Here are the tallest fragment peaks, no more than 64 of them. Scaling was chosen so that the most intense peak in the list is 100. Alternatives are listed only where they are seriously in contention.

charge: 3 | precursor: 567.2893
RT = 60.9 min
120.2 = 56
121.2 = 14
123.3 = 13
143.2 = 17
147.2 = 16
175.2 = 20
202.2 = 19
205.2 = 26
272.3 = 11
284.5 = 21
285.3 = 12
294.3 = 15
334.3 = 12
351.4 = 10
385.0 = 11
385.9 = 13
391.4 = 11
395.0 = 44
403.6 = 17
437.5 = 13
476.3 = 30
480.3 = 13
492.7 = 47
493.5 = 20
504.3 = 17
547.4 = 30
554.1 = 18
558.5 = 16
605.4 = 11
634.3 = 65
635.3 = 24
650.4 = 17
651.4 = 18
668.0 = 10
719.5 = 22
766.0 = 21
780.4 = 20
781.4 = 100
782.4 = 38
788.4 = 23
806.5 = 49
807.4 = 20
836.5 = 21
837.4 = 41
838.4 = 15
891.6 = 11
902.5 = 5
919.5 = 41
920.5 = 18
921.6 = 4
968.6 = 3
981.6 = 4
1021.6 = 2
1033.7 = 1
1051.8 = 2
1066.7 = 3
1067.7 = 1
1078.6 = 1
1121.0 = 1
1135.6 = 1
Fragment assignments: 175.2 [y1]; 547.4 [y4]; 634.3 [y5]; 781.4 [y6]; 391.4 [y6 2+]; 981.6 [y8]; 504.3 [b4]; 605.4 [b5]; 719.5 [b6]; 806.5 [b7]; 919.5 [b8]; 1066.7 [b9]; 272.3 [y2-H2O]; 788.4 [b7-H2O]; 395.0 [b7-H2O 2+]; 902.5 [b8-NH3]; 1135.6 [b10-H2O]; 476.3 [y3 or a4]; 120.2 [imm(F)]; 635.3 [y5 isotope]; 782.4 [y6 isotope]; 807.4 [b7 isotope]; 920.5 [b8 isotope]; 1067.7 [b9 isotope]
ID: RLYATNSLFSAWDR, probability 0.99
PTMs: none
Formula: C77H114N22O22
Calculated monoisotopic mass: 1698.8478 Da
Mass error: -1.0 ppm
Bond coverage: 8 of 13
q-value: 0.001

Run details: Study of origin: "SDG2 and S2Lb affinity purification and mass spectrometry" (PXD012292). This one is from Arabidopsis thaliana. The sample: material: seedlings; time: 10 days old. Protease: trypsin. These spectra were measured on Orbitrap Fusion. Fragments were measured at unit resolution, so match them within 0.5 m/z.